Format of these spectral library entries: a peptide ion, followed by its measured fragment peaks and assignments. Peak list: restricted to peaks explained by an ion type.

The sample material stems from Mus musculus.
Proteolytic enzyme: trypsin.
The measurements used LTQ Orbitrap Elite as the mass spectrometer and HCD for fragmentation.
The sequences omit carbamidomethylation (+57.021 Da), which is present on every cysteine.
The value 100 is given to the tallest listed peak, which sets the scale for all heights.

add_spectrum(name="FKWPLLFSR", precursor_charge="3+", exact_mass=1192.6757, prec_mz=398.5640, ms2=[(409.218, 100, "y3"), (522.302, 69, "y4"), (120.081, 49, "immonium F"), (262.150, 30, "y2"), (175.119, 27, "y1"), (245.124, 18, "y2-NH3"), (462.248, 16, "b3"), (159.091, 13, "immonium W"), (276.170, 11, "b2"), (559.302, 10, "b4"), (672.382, 8, "b5"), (392.190, 8, "y3-NH3"), (732.438, 8, "y6"), (158.092, 8, "y1-NH3")])
How sure: confident

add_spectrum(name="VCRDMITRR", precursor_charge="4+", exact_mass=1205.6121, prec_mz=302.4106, ms2=[(369.855, 100, "y8^3"), (338.700, 37, "y5^2"), (432.166, 33, "int(CRD)"), (175.119, 33, "y1"), (415.241, 23, "y3-NH3"), (563.208, 16, "int(CRDM)"), (396.213, 13, "y6^2"), (316.512, 7, "y7^3"), (528.328, 6, "y4-NH3"), (273.180, 5, "y4^2"), (432.269, 5, "y3"), (545.764, 4, "y8-NH3^2"), (158.093, 4, "y1-NH3"), (465.752, 3, "y7-NH3^2"), (317.138, 3, "int(CR)"), (314.194, 3, "y2-NH3"), (216.637, 3, "y3^2")])
How sure: confident

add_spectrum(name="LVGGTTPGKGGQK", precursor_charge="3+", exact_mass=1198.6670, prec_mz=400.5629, ms2=[(671.384, 100, "y7"), (185.165, 81, "a2"), (129.103, 26, "y1-H2O"), (336.196, 25, "y7^2"), (494.265, 21, "y11^2"), (389.215, 18, "y4"), (216.098, 15, "int(GGT)"), (198.088, 15, "int(GGT-H2O)"), (574.332, 13, "y6"), (213.160, 12, "b2"), (386.720, 11, "y8^2"), (654.363, 10, "y7-NH3"), (525.279, 10, "int(PGKGGQ)"), (772.432, 10, "y8"), (147.113, 9, "y1"), (283.176, 9, "int(PGK)"), (157.098, 9, "int(VG)"), (130.087, 8, "y1-NH3"), (485.260, 7, "y11-H2O^2"), (517.312, 5, "y5"), (394.889, 4, "precursor-NH3^3"), (543.802, 4, "y12^2"), (377.714, 4, "y8-H2O^2"), (214.118, 3, "int(VGG)")])
How sure: confident

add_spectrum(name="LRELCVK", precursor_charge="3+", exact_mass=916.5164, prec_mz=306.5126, ms2=[(129.102, 100, "y1-H2O"), (147.113, 92, "y1"), (399.235, 83, "b3"), (232.111, 73, "int(CV-CO)"), (253.166, 71, "b2-NH3"), (371.240, 69, "a3"), (130.086, 60, "y1-NH3"), (406.212, 57, "y3"), (402.723, 54, "y6^2"), (270.192, 43, "b2"), (133.043, 42, "immonium C(cam)"), (246.181, 34, "y2"), (393.718, 30, "y6-H2O^2"), (512.319, 23, "b4"), (559.263, 20, "int(RELC)"), (484.324, 16, "a4"), (389.185, 15, "y3-NH3"), (260.106, 13, "int(CV)"), (200.120, 10, "b3^2"), (381.224, 9, "b3-H2O"), (228.170, 8, "y2-H2O"), (382.211, 8, "b3-NH3"), (286.150, 8, "int(RE)"), (494.307, 8, "b4-H2O"), (519.301, 4, "y4")])
How sure: confident

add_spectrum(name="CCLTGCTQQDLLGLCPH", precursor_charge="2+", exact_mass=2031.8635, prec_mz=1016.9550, ms2=[(253.133, 100, "y2"), (321.073, 91, "b2"), (156.079, 68, "y1"), (583.274, 64, "y5"), (434.159, 48, "b3"), (413.166, 41, "y3"), (235.122, 37, "y2-H2O"), (696.360, 24, "y6"), (1498.699, 21, "y13"), (133.045, 20, "a1"), (1599.754, 17, "y14"), (809.446, 16, "y7"), (1281.646, 15, "y11"), (535.207, 14, "b4"), (924.476, 13, "y8"), (906.462, 13, "y8-H2O"), (293.078, 12, "a2"), (517.198, 10, "b4-H2O"), (1035.506, 9, "y9-NH3"), (1163.576, 9, "y10-NH3"), (526.251, 8, "y4"), (1052.532, 7, "y9"), (395.155, 7, "y3-H2O"), (215.142, 7, "int(LT)"), (592.227, 7, "b5"), (1441.669, 7, "y12"), (406.164, 6, "a3"), (375.174, 6, "int(CLT)")])
How sure: probable

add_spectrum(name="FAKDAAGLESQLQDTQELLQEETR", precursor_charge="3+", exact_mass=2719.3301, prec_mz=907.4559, ms2=[(775.395, 100, "y6"), (662.311, 93, "y5"), (276.166, 65, "y2"), (534.251, 62, "y4"), (888.477, 61, "y7"), (1017.519, 57, "y8"), (120.081, 51, "immonium F"), (216.098, 48, "int(SQ)"), (1361.654, 39, "y11"), (405.210, 36, "y3"), (774.414, 34, "b8"), (175.119, 33, "y1"), (242.150, 30, "int(QL)"), (327.130, 29, "int(ESQ-H2O)"), (1145.580, 28, "y9"), (1246.625, 27, "y10"), (903.454, 26, "b9"), (604.310, 26, "b6"), (258.108, 22, "int(QE)"), (1489.712, 20, "y12"), (1118.545, 20, "b11"), (198.087, 20, "int(SQ-H2O)"), (661.328, 19, "b7"), (345.140, 18, "int(ESQ)"), (533.272, 17, "b5"), (230.113, 16, "int(TQ)"), (644.301, 16, "b7-NH3"), (462.235, 15, "b4"), (645.286, 15, "y5-NH3"), (357.177, 14, "int(LQD)"), (1128.555, 14, "y9-NH3"), (386.202, 14, "int(AKDA)"), (191.118, 14, "a2"), (371.192, 13, "int(QEL)"), (244.092, 13, "int(QD)"), (171.113, 13, "int(GL)"), (452.232, 12, "b9^2")])
How sure: confident